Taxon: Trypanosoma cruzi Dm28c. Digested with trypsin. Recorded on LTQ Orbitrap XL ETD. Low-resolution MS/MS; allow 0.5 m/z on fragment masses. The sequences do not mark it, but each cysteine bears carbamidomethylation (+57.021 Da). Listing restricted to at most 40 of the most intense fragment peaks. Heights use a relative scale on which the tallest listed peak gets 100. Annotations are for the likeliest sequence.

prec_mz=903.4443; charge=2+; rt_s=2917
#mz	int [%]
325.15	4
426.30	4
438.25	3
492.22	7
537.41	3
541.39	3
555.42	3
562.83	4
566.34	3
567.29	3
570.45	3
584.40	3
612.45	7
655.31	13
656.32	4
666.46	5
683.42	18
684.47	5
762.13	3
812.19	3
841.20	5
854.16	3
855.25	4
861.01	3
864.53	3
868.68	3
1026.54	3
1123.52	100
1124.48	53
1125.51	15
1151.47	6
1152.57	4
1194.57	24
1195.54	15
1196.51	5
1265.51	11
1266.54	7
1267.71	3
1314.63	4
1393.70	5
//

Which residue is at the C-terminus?
Arginine (R)

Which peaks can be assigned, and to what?
492.22,y4
655.31,y5
1026.54,y8
1123.52,y9
1194.57,y10
1265.51,y11
1393.70,y12
541.39,b5
612.45,b6
683.42,b7
1151.47,b11
1314.63,b12
666.46,b7-17
584.40,a6
656.32,y5 M+1
684.47,b7 M+1
1124.48,y9 M+1
1152.57,b11 M+1
1195.54,y10 M+1
1266.54,y11 M+1

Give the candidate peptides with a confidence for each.
ALVEQAAPQGWYSTER, probability 99%

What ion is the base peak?
The peak at m/z 1123.52 is assigned to y9, which represents the last 9 residues (PQGWYSTER), charge 1+.

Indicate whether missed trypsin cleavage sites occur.
Zero.

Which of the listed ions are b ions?
b5, b6, b7, b11 and b12.

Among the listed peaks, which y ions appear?
y4, y5, y8, y9, y10, y11 and y12.